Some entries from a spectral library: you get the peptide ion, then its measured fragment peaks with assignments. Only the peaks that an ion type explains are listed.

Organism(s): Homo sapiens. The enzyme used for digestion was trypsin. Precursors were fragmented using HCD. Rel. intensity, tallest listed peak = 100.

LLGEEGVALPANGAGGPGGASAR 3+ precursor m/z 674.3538
102.0554 8 immonium E
127.0869 7 internal GP-CO
141.1023 14 internal PA-CO
143.1181 15 internal LG-CO
155.0816 10 internal GP
169.0973 19 internal PA
171.1131 20 internal LG
175.1194 25 y1
187.0717 4 internal GE
199.1809 42 a2
211.1441 7 internal LP
212.1032 7 internal GGP
227.1759 22 b2
228.1346 13 internal GVA
243.1084 11 internal ANG
283.1409 29 internal PAN
284.1964 4 b3
300.1561 17 internal LGE
308.1650 65 y7++
336.6732 14 y8++
340.1624 20 internal PANG
404.2273 7 y4
461.2463 12 y5
518.2700 28 y6
561.2795 17 y14-H2O++
561.7728 22 y14-NH3++
570.2820 35 y14++
615.3226 64 y7
618.3123 4 y15-NH3++
672.3420 22 y8
698.3670 10 b7
729.3628 100 y9
751.3912 10 b8-H2O
769.4080 28 b8
800.4031 17 y10
857.4231 22 y11
860.4216 4 y20-H2O++
882.4980 23 b9
961.5202 8 b10-H2O
971.4495 16 y12
1042.5002 4 y13
1121.5360 14 y14-H2O
1139.5510 10 y14
Estimated confidence: firm

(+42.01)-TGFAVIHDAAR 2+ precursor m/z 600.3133
110.0713 7 immonium H
116.0705 1 a1
120.0810 55 immonium F
158.0925 2 y1-NH3
175.1187 15 y1
177.1021 18 internal GF-CO
183.0763 13 b2-H2O
205.0970 8 internal GF
219.1135 3 internal FA
246.1565 3 y2
251.1525 1 internal IH
253.0944 5 internal HD
276.1348 11 y5-H2O++
285.1430 17 y5++
317.1935 34 y3
320.1602 26 a3
330.1447 2 b3-H2O
341.6849 7 y6++
348.1555 65 b3
366.1773 2 internal IHD
375.2054 2 internal GFAV
391.2184 7 y7++
401.1833 6 b4-H2O
419.1927 62 b4
426.7386 12 y8++
432.2201 28 y4
500.2703 3 y9++
518.2616 15 b5
528.7834 13 y10++
552.2489 2 y5-NH3
569.2792 80 y5
591.3038 3 prec-H2O++
682.3630 100 y6
781.4328 50 y7
852.4675 63 y8
999.5429 3 y9
1056.5581 8 y10
Estimated confidence: firm